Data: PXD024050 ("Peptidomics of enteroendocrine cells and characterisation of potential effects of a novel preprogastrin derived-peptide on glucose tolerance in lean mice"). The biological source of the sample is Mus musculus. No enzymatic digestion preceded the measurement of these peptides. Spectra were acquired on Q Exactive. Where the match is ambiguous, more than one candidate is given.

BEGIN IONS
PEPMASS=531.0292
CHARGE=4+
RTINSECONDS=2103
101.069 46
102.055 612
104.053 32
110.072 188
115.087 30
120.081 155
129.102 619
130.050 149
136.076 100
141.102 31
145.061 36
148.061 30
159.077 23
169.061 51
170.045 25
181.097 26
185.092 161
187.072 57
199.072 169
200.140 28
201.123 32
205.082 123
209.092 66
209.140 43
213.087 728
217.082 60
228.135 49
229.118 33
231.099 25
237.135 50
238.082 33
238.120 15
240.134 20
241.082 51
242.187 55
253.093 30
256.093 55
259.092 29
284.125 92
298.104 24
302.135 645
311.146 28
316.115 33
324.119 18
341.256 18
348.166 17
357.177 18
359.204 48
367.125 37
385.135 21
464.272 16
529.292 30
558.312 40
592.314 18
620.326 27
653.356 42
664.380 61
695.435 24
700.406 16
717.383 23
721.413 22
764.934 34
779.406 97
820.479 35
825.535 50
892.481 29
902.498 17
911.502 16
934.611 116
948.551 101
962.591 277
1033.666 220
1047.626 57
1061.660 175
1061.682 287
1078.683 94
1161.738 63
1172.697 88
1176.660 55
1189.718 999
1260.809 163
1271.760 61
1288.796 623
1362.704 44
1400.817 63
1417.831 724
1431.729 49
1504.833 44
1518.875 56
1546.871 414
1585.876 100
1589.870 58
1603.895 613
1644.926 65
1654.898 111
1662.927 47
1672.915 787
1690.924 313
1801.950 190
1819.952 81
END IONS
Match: LKVLRSQHVQVEEGSEPDA
Confidence in the match: 0.98
Chemical formula: C90H149N27O32
Calculated monoisotopic mass: 2120.0862 Da
Error: +0.7 ppm
Cleavages seen: 13 of 18
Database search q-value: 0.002
From protein: Gelsolin (Gsn, P13020)
Residues: 620-638
Peak annotations: 205.082 is y2 | 302.135 is y3 | 242.187 is b2 | 341.256 is b3 | 825.535 is b7 | 962.591 is b8 | 1061.660 is b9 | 1189.718 is b10 | 1288.796 is b11 | 1417.831 is b12 | 1546.871 is b13 | 1603.895 is b14 | 1690.924 is b15 | 187.072 is y2-18 | 284.125 is y3-18 | 1172.697 is b10-17 | 1271.760 is b11-17 | 764.934 is b13-18(2+) | 1585.876 is b14-18 | 1672.915 is b15-18 | 1801.950 is b16-18 | 1033.666 is a9 | 1518.875 is a13 | 1662.927 is a15 | 145.061 is int(GS) | 185.092 is int(PD-28) | 199.072 is int(SE-18) | 200.140 is int(VQ-28) | 201.123 is int(VE-28) | 209.140 is int(HV-28) | 213.087 is int(PD) | 217.082 is int(SE) | 228.135 is int(VQ) | 229.118 is int(VE) | 231.099 is int(EE-28) | 237.135 is int(HV) | 241.082 is int(EE-18) | 259.092 is int(EE) | 298.104 is int(EEG-18) | 316.115 is int(EEG) | 357.177 is int(QVE) | 102.055 is imm. E | 110.072 is imm. H